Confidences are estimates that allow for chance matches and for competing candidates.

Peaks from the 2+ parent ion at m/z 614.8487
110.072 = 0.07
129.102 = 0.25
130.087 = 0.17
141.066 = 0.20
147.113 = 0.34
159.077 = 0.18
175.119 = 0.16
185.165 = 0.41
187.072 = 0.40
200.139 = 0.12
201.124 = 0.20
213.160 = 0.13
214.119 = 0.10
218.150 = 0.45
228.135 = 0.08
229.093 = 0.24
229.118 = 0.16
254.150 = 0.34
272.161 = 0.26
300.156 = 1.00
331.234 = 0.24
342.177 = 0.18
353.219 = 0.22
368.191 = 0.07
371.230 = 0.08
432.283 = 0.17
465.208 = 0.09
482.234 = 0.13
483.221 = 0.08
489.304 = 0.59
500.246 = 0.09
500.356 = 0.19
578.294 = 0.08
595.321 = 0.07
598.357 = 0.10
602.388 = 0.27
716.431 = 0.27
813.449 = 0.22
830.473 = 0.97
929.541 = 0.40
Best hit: ADLVNNLGTIAK
Certainty: 99%
Mods: none | Calculated mass: 1227.6823 Da | Error: +0.4 ppm | Matched intensity: 80% | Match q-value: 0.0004
Assigned peaks: y(1)-H2O at 129.10; y(1)-NH3 at 130.09; y(1) at 147.11; a(2) at 159.08; internal LV-CO at 185.17; b(2) at 187.07; y(2)-H2O at 200.14; y(2)-NH3 at 201.12; internal LV at 213.16; internal VN at 214.12; y(2) at 218.15; internal NL at 228.14; internal NN at 229.09; internal DL at 229.12; a(3) at 272.16; b(3) at 300.16; y(3) at 331.23; internal NNL at 342.18; y(4) at 432.28; y(5) at 489.30; y(6) at 602.39; y(7) at 716.43; y(8)-NH3 at 813.45; y(8) at 830.47; y(9) at 929.54

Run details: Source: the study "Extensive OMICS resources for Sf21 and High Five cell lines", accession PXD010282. The study covers Spodoptera frugiperda and Trichoplusia ni. The proteins had been digested by trypsin. Charge deconvolution was applied to those fragments whose charge was readable.